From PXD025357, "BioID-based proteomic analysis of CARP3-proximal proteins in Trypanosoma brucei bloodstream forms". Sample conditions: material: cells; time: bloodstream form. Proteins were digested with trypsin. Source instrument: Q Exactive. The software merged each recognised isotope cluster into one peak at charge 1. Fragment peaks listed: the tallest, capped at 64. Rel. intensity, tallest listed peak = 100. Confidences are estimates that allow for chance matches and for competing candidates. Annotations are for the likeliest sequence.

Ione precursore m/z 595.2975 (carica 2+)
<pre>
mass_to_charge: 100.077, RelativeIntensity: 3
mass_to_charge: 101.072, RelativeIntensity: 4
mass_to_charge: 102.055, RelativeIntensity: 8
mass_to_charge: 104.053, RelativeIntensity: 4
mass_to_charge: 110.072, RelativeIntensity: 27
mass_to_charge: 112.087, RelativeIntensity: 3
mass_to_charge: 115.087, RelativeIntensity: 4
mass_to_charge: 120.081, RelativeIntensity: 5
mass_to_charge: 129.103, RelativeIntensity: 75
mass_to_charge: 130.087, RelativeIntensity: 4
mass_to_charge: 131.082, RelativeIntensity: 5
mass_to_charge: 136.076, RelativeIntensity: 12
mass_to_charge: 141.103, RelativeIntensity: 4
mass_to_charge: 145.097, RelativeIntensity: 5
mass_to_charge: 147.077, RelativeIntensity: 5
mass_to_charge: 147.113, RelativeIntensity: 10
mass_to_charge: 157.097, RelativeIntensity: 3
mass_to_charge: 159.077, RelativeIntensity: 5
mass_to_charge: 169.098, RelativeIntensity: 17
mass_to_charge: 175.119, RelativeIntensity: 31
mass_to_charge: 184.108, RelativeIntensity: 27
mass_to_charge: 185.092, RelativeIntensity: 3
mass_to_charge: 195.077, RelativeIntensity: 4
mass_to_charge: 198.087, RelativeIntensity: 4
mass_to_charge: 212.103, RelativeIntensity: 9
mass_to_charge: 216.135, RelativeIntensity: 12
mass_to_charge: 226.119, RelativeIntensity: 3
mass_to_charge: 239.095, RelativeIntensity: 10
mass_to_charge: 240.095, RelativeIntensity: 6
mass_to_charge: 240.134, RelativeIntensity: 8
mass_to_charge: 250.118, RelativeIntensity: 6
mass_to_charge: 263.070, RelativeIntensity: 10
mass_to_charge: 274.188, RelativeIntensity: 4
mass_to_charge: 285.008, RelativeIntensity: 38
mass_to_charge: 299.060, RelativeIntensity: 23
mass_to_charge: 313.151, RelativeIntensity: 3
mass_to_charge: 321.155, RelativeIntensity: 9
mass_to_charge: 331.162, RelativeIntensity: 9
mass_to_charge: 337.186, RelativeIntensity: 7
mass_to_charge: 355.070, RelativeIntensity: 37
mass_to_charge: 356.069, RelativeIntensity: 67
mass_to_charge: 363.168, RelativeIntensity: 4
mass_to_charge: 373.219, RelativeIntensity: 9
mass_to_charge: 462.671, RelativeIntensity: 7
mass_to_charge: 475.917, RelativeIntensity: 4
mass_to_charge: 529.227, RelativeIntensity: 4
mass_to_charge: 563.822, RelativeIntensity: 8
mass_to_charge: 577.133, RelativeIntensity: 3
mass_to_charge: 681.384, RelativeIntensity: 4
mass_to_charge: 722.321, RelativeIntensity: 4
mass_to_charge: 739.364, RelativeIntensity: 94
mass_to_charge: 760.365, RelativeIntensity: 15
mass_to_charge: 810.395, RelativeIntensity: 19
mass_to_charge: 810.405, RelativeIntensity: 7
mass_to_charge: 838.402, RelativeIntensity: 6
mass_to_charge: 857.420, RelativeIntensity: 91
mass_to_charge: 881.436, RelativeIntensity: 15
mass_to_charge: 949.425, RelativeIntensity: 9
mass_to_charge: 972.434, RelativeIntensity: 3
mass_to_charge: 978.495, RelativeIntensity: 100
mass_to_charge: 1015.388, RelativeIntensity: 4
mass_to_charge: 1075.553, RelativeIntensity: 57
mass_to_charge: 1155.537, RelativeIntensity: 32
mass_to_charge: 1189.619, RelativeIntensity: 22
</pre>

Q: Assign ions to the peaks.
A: imm(H) 110.072; imm(R-17) 112.087; y1 175.119; a2 184.108; b2-17 195.077; b2 212.103; int PAA 240.134; y5-17^2 313.151; int PPAA 337.186; b4-17 363.168; y4 529.227; y6 739.364; y7 810.405; y8 881.436; y9 978.495; y10 1075.553

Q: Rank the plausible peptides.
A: NPPAAPIGC[Carbamidomethyl]HR
Posterior probability: 0.99